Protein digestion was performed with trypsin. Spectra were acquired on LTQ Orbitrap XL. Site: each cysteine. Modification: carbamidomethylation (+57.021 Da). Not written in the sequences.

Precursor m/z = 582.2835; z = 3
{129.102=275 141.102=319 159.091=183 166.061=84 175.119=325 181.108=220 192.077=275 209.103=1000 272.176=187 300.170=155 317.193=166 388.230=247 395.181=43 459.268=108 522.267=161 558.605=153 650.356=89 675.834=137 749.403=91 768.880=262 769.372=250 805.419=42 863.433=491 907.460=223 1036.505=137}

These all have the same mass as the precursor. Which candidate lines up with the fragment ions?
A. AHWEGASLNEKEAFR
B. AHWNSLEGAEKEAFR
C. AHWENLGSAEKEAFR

Choose B, AHWNSLEGAEKEAFR.

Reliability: 99%
What each peak is: imm. W 159.091, y(1)+ 175.119, a(2)+ 181.108, b(2)+ 209.103, b(3)+ 395.181, y(4)+ 522.267, y(14)+++ 558.605, y(5)+ 650.356, y(12)++ 675.834, y(13)++ 768.880, y(8)+ 907.460, y(9)+ 1036.505